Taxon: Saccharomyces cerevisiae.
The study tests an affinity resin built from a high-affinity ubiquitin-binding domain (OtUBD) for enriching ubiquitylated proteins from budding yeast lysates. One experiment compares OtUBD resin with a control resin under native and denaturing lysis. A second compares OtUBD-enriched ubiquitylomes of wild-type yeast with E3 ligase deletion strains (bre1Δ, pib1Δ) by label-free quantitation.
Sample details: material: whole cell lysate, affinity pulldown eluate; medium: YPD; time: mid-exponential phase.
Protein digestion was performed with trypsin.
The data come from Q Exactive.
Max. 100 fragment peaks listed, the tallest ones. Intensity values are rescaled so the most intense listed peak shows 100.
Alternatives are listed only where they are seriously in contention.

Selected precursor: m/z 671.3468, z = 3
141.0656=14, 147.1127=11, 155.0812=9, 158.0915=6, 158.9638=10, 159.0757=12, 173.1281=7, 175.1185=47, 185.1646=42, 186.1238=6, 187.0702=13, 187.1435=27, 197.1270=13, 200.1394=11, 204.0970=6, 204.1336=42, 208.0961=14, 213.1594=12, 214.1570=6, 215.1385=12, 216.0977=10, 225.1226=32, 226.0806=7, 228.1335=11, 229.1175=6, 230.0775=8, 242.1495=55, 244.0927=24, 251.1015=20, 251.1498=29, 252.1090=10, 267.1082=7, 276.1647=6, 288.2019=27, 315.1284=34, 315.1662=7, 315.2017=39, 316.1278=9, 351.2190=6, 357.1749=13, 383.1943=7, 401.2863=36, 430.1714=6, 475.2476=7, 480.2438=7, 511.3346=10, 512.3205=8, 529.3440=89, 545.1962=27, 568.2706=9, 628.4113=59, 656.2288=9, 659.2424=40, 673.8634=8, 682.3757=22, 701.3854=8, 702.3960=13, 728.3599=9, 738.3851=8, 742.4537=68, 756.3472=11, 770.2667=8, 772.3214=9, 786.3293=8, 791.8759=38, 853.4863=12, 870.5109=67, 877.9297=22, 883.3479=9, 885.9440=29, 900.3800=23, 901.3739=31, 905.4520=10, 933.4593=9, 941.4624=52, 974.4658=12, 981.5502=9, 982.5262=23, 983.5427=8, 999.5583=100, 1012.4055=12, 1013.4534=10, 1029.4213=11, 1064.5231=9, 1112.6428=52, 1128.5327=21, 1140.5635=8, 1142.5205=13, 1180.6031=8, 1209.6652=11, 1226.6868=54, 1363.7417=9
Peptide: IQDYEHNIEQNVQILR
Confidence in the match: 0.99
Formula: C87H138N26O29 | Monoisotopic mass: 2011.0123 Da | Matched intensity: 59% | Bond coverage: 13 of 15 | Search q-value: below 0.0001 | Stretches of unproven order: I1-Q2, Y4-E5
Peak identities:
m/z 158.0915: y1-NH3
m/z 175.1185: y1
m/z 200.1394: NI-CO internal
m/z 214.1570: a2
m/z 216.0977: QD-CO internal
m/z 225.1226: b2-NH3
m/z 228.1335: NI internal
m/z 242.1495: b2
m/z 244.0927: QD internal
m/z 252.1090: HN internal
m/z 267.1082: EH internal
m/z 288.2019: y2
m/z 357.1749: b3
m/z 401.2863: y3
m/z 430.1714: YEH internal
m/z 511.3346: y4-H2O
m/z 512.3205: y4-NH3
m/z 529.3440: y4
m/z 545.1962: DYEH internal
m/z 628.4113: y5
m/z 673.8634: y11-NH3++
m/z 682.3757: y11++
m/z 738.3851: y12-NH3++
m/z 742.4537: y6
m/z 786.3293: b6
m/z 853.4863: y7-NH3
m/z 870.5109: y7
m/z 883.3479: b7-NH3
m/z 885.9440: y14++
m/z 900.3800: b7
m/z 941.4624: y15-NH3++
m/z 981.5502: y8-H2O
m/z 982.5262: y8-NH3
m/z 999.5583: y8
m/z 1013.4534: b8
m/z 1112.6428: y9
m/z 1142.5205: b9
m/z 1209.6652: y10-NH3
m/z 1226.6868: y10
m/z 1363.7417: y11